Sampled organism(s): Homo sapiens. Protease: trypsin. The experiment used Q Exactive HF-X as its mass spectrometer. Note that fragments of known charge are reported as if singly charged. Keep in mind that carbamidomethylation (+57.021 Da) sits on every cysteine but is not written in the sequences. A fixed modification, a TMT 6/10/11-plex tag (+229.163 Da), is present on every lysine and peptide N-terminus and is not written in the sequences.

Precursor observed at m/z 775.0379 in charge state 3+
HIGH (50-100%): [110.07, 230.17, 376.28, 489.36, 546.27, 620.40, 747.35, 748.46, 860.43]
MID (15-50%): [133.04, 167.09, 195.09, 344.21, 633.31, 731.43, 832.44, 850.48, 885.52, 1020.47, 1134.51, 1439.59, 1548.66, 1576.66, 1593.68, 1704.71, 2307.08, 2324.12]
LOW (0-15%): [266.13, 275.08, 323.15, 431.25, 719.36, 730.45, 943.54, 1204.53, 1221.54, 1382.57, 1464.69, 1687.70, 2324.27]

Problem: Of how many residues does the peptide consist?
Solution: Number of residues: 16.

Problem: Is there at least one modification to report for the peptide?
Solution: None to report.

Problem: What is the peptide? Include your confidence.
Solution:
- NSDSNLCNSCGHQMLK | 0.99

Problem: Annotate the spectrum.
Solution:
mz,ion
110.07,H immonium
133.04,C(cam) immonium
167.09,int(GH-CO)
195.09,int(GH)
230.17,intact tag
266.13,int(HQ)
275.08,int(CN)
323.15,int(GHQ)
344.21,b1
376.28,y1
431.25,b2
489.36,y2
546.27,b3
620.40,y3
633.31,b4
719.36,a5
730.45,y4-H2O
731.43,y4-NH3
747.35,b5
748.46,y4
832.44,a6
860.43,b6
885.52,y5
1020.47,b7
1134.51,b8
1221.54,b9

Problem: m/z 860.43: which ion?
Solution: You are looking at b6 at m/z 860.43, which corresponds to the first 6 residues (NSDSNL), charge 1+.